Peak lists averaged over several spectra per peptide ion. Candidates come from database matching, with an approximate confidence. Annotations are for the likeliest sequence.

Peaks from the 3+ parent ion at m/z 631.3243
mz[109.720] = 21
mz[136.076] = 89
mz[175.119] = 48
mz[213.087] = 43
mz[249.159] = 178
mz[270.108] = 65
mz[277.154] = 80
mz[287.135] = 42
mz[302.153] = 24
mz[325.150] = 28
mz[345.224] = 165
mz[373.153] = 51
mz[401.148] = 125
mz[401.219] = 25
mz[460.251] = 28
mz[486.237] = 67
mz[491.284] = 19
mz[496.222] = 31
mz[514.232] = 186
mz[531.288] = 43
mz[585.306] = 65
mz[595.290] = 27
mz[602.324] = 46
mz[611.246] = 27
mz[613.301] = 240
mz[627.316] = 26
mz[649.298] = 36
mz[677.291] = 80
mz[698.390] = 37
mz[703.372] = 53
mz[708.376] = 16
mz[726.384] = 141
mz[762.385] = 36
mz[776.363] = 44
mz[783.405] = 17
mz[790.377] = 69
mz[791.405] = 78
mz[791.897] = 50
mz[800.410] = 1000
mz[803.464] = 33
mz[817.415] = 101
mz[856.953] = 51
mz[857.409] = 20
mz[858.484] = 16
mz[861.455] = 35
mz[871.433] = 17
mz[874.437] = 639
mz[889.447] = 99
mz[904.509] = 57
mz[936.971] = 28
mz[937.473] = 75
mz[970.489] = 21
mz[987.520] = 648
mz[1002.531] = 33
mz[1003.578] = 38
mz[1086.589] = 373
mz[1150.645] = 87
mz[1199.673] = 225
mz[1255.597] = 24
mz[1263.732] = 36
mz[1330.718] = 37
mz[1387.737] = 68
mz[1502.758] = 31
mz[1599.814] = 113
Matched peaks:
175.119 → y1
345.224 → y3
460.251 → y4
531.288 → y5
602.324 → y6
703.372 → y7
817.415 → y8
874.437 → y9
987.520 → y10
1086.589 → y11
1199.673 → y12
277.154 → b2
857.409 → y9-NH3
970.489 → y10-NH3
249.159 → a2
213.087 → int. PD
270.108 → int. PDG
287.135 → int. NTA
136.076 → imm Y
Assignment: YLPDGM[+15.9949]LVLGNTAADGIR
Confidence: 0.95
Lower-ranked matches: YLP[+15.9949]DGMLVLGNTAADGIR (0.05)
Same sequence; the site is what is uncertain.
Monoisotopic mass: 1890.9509 Da; Order taken from the database: Y1-L2, P3-M6, G16-I17

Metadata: Source organism: Escherichia coli. Fragmentation technique: HCD.